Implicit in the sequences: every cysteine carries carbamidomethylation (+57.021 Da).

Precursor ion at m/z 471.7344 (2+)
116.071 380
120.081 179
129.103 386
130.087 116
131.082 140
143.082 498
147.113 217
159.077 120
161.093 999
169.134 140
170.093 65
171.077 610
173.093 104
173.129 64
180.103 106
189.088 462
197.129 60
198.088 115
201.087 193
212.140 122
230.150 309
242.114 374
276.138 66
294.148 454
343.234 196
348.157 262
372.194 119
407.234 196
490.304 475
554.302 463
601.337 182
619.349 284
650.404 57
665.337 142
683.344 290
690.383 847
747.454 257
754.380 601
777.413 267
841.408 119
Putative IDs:
- TSAEFLM(ox)K 99%
Backbone bonds with an ion: 7 of 7
Protein: SHC SH2 domain-binding protein 1 (SHCBP1, Q8NEM2)
Location: 473-480
Order not fixed by the main ion series: none
Peak labels:
116.071 380 unknown
120.081 179 immonium F
129.103 386 y1-H2O
130.087 116 y1-NH3
131.082 140 internal SA-CO
143.082 498 unknown
147.113 217 y1
159.077 120 internal SA
161.093 999 a2
169.134 140 unknown
170.093 65 unknown
171.077 610 b2-H2O
173.093 104 internal AE-CO
173.129 64 unknown
180.103 106 unknown
189.088 462 b2
197.129 60 unknown
198.088 115 unknown
201.087 193 internal AE
212.140 122 unknown
230.150 309 y2-CH4SO
242.114 374 b3-H2O
276.138 66 y2-H2O
294.148 454 y2
343.234 196 y3-CH4SO
348.157 262 internal AEF
372.194 119 unknown
407.234 196 y3
490.304 475 y4-CH4SO
554.302 463 y4
601.337 182 unknown
619.349 284 y5-CH4SO
650.404 57 unknown
665.337 142 y5-H2O
683.344 290 y5
690.383 847 y6-CH4SO
747.454 257 unknown
754.380 601 y6
777.413 267 y7-CH4SO
841.408 119 y7

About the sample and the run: The sample is from Homo sapiens. Peptides were produced with trypsin as the protease. The experiment used HCD for fragmentation.